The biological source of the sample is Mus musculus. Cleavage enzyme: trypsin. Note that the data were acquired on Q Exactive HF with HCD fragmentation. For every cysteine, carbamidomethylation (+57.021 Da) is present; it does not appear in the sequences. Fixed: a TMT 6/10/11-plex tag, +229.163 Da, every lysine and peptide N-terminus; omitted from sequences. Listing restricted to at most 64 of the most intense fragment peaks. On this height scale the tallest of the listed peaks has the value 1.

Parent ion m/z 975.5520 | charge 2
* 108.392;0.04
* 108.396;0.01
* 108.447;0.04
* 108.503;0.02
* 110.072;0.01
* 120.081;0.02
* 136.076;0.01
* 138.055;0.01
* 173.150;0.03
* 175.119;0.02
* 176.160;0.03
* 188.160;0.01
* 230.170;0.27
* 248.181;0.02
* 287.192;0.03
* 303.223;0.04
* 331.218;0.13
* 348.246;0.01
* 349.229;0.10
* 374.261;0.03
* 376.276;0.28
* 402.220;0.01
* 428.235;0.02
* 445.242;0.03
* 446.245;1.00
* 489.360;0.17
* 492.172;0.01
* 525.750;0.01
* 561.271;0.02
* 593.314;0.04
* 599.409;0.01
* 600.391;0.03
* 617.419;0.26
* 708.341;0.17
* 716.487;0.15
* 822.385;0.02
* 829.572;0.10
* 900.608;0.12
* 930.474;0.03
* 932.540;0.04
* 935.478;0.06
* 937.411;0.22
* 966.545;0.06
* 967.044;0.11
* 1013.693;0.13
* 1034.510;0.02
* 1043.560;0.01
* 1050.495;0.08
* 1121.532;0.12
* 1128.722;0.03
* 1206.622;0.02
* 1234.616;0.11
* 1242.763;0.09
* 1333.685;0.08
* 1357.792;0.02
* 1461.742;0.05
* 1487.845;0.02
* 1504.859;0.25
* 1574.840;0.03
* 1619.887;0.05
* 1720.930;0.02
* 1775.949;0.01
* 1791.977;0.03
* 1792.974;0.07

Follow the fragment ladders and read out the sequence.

At charge 2+, a precursor m/z of 975.5520 gives a neutral mass of 1949.089 Da.

From the C-terminus, the y series, with water plus one proton (19.018) as its origin:
y1 376.276: +357.258 = K(+229.16)
y2 489.360: +113.084 = L/I
y3 617.419: +128.059 = Q
y4 716.487: +99.068 = V
y5 829.572: +113.085 = L/I
y6 900.608: +71.036 = A
y7 1013.693: +113.085 = L/I
y8 1128.722: +115.029 = D
y9 1242.763: +114.041 = N
y10 1357.792: +115.029 = D
y11 1504.859: +147.067 = F
y12 1619.887: +115.028 = possibly D
Last y ion to MH+: 330.21 = T with the terminal +229.16

b series | from N-terminus | start H+ (1.007):
b1 331.218: +330.211 = T with the terminal +229.16
b2 446.245: +115.027 = possibly D
b3 593.314: +147.069 = F
b4 708.341: +115.027 = D
b5 822.385: +114.044 = N
b6 937.411: +115.026 = D
b7 1050.495: +113.084 = L/I
b8 1121.532: +71.037 = A
b9 1234.616: +113.084 = L/I
b10 1333.685: +99.069 = V
b11 1461.742: +128.057 = Q
b12 1574.840: +113.098 = L/I
Going from the last b ion to the whole peptide (MH+ minus water): 357.25 = K(+229.16)

These singly charged ions give only part of the sequence: T<115.027>FDNDLALVQLK. Leu and Ile weigh the same, so both are written L.

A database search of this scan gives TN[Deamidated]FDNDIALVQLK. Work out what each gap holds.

115.027 = N[Deamidated] (calculated 115.027)
The peptide's calculated mass is 1949.088 Da.

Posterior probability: 0.99
Explained peaks:
376.28: y1 +K
489.36: y2 +L
617.42: y3 +Q
716.49: y4 +V
829.57: y5 +L
900.61: y6 +A
1013.69: y7 +I
1128.72: y8 +D
1242.76: y9 +N
1357.79: y10 +D
1504.86: y11 +F
1619.89: y12 +N[Deamidated]
331.22: b1 +T
446.25: b2 +N[Deamidated]
593.31: b3 +F
708.34: b4 +D
822.39: b5 +N
937.41: b6 +D
1050.50: b7 +I
1121.53: b8 +A
1234.62: b9 +L
1333.69: b10 +V
1461.74: b11 +Q
1574.84: b12 +L
599.41: y3-18
600.39: y3-17
1487.85: y11-17
428.24: b2-18
303.22: a1
1206.62: a9
966.55: p-18(2+)
967.04: p-17(2+)
492.17: internal N[Deamidated]FDN
120.08: Imm-F
230.17: whole tag